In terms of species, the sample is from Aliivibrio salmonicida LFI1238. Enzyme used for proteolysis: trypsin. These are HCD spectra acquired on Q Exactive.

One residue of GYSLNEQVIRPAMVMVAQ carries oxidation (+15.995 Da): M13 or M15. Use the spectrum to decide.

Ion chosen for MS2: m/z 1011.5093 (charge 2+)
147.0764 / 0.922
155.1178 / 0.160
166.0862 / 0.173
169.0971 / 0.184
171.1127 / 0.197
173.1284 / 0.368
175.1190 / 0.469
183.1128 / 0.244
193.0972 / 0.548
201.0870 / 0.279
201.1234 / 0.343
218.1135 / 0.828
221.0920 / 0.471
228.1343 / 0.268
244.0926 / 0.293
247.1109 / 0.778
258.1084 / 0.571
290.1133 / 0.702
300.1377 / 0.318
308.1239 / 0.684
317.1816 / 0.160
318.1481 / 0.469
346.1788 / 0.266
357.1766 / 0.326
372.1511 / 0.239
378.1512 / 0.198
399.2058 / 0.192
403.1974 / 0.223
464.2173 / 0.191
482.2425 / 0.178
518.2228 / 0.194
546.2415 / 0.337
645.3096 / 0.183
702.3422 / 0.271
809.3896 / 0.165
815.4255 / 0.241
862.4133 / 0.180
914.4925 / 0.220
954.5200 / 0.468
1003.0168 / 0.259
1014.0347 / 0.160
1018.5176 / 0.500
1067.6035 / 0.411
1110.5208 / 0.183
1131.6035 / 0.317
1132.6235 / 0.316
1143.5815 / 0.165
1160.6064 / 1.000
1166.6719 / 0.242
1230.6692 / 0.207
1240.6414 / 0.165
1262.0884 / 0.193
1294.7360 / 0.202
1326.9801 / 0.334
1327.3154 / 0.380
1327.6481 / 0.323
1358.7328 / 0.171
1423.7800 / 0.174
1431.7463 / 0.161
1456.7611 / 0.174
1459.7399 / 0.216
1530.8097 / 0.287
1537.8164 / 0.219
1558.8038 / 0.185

The site is M15, and the peptide is written GYSLNEQVIRPAMVM(ox)VAQ. What is seen for y4 at 464.2173, b13 at 1459.7399 and b14 at 1558.8038 fits M15 and does not fit M13.

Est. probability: 0.99
Assignments: 147.0764 (y1); 218.1135 (y2); 317.1816 (y3); 464.2173 (y4); 862.4133 (y8); 1018.5176 (y9); 1131.6035 (y10); 1230.6692 (y11); 1358.7328 (y12); 221.0920 (b2); 308.1239 (b3); 1160.6064 (b10); 1459.7399 (b13); 1558.8038 (b14); 201.0870 (y2-17); 954.5200 (y9-64); 1067.6035 (y10-64); 1166.6719 (y11-64); 1294.7360 (y12-64); 1423.7800 (y13-64); 1537.8164 (y14-64); 290.1133 (b3-18); 403.1974 (b4-18); 518.2228 (b5-17); 1143.5815 (b10-17); 1240.6414 (b11-17); 193.0972 (a2); 1431.7463 (a13); 1530.8097 (a14); 169.0971 (internal PA); 171.1127 (internal VA); 173.1284 (internal SL-28); 183.1128 (internal SL-18); 201.1234 (internal SL); 228.1343 (internal LN); 244.0926 (internal NE); 247.1109 (internal VM(ox)); 258.1084 (internal EQ); 300.1377 (internal PAM); 318.1481 (internal M(ox)VA); 346.1788 (internal VM(ox)V); 357.1766 (internal LNE); 372.1511 (internal NEQ); 378.1512 (internal MVM(ox)); 399.2058 (internal PAMV); 546.2415 (internal PAMVM(ox)); 645.3096 (internal PAMVM(ox)V)